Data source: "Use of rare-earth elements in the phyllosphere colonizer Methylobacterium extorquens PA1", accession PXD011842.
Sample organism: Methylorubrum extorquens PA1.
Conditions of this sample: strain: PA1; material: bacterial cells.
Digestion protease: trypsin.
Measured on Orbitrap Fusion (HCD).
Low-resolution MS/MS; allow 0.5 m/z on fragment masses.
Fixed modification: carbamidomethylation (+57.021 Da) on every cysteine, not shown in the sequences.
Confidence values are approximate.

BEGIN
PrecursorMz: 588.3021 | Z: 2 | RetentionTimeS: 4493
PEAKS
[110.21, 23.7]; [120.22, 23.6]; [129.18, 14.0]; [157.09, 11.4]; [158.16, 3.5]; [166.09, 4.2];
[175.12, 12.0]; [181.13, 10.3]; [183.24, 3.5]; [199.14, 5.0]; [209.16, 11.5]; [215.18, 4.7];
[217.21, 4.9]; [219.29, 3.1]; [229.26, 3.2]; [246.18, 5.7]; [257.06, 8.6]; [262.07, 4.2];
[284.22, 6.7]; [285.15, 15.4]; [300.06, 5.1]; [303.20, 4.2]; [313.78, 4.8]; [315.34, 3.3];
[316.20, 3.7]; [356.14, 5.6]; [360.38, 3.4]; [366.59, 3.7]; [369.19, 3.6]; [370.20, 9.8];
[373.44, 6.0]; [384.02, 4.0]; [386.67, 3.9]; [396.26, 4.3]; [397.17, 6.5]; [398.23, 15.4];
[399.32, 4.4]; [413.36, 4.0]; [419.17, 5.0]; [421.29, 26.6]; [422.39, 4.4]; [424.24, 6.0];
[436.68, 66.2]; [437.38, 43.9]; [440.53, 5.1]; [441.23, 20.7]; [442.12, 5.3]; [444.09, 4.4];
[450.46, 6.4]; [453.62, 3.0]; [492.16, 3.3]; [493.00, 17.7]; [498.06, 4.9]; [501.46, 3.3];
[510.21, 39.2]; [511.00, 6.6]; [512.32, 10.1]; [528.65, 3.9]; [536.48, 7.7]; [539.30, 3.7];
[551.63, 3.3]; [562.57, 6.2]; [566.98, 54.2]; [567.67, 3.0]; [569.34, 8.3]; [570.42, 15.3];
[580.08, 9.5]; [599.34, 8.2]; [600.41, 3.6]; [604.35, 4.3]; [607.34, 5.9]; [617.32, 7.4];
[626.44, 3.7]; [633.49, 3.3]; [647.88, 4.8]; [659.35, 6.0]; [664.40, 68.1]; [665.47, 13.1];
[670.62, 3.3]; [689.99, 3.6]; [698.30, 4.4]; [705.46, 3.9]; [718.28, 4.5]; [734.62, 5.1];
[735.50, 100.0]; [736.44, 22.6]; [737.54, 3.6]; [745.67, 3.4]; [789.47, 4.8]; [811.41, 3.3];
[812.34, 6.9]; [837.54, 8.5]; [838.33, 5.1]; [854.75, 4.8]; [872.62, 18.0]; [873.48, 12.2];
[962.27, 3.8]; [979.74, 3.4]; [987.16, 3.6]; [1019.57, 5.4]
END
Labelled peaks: 175.12 -> y1 +R, 421.29 -> y3 +VF, 607.34 -> y5 +AD, 664.40 -> y6 +G, 735.50 -> y7 +A, 872.62 -> y8 +H, 436.68 -> y8++, 1019.57 -> y9 +F, 510.21 -> y9++, 157.09 -> b1 +(+43.01)-L, 441.23 -> b3 +FH, 512.32 -> b4 +A, 569.34 -> b5 +G, 285.15 -> b5++, 129.18 -> a1, 413.36 -> a3, 110.21 -> imm H, 120.22 -> imm F, 422.39 -> y3 iso1, 442.12 -> b3 iso1, 665.47 -> y6 iso1, 736.44 -> y7 iso1, 873.48 -> y8 iso1
Assignment: (+43.01)-LFHAGADVFR (85%) / anything else (15%)
Modifications: carbamylation on the N-terminus; Elemental formula: C54H78N16O14; Share of listed intensity explained: 51%; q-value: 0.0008